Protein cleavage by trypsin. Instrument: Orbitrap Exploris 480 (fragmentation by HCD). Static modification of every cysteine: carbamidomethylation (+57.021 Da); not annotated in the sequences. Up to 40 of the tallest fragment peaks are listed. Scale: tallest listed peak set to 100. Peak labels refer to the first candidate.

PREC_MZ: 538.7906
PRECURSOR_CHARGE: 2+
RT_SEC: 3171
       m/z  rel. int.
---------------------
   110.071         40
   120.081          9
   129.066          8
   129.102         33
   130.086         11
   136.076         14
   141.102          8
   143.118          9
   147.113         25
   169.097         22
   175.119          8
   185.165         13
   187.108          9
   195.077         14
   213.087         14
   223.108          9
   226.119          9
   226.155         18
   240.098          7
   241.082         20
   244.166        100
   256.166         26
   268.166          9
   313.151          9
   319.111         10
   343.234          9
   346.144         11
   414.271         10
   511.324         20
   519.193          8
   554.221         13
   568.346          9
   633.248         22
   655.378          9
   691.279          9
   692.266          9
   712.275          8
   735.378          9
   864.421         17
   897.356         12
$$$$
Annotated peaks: 120.081: immonium F, 175.119: y(1), 185.165: a(2), 735.378: y(6), 864.421: y(7)
Peptide candidates:
* VLENAEVFR (fairly confident)
Chemical formula: C48H77N13O15
Cleavages seen: 3 of 8
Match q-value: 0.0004
Observed mass: 1075.567 Da
Order not fixed by the main ion series: V1-L2, N4-F8